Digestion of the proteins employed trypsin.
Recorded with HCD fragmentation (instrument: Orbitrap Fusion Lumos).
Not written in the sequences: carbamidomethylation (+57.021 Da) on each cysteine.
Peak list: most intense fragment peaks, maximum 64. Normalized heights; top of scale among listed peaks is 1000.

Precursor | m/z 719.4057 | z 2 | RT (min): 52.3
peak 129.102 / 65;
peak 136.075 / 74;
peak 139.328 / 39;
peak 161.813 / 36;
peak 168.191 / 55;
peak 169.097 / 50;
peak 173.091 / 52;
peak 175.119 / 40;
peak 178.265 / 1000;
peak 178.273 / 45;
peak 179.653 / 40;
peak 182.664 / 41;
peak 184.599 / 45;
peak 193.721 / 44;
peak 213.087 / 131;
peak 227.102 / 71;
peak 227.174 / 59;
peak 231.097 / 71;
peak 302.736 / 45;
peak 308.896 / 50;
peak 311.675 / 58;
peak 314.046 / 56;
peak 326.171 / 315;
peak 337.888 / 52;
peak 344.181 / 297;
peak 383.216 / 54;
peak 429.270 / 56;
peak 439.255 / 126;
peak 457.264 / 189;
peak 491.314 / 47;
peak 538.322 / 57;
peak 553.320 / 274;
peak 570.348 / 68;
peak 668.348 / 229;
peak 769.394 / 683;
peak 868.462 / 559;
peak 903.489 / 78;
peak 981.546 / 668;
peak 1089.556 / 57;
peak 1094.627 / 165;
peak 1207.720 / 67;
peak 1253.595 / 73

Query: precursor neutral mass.
1436.797 Da, calculated as (m/z − 1.00728) × 2.

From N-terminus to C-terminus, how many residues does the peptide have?
It contains 13 residues.

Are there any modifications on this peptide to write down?
Yes: deamidation on N8.

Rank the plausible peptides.
ETLILVTN(+0.98)GLHAR, 99%

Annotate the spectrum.
y7 = 769.394; y9 = 981.546; y8 = 868.462; b3-H2O = 326.171; b3 = 344.181; y5 = 553.320; y6 = 668.348; b4 = 457.264; y10 = 1094.627; b2-H2O = 213.087; b4-H2O = 439.255; b2 = 231.097; b5 = 570.348; y11 = 1207.720; int(LI) = 227.174; a4 = 429.270; y3 = 383.216; y1 = 175.119

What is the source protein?
Hyaluronan and proteoglycan link protein 2 (HAPLN2, A0A096MRW4, Papio anubis), residues 80 to 92.

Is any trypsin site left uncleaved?
Zero missed sites.

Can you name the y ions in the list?
y1, y3, y5, y6, y7, y8, y9, y10 and y11.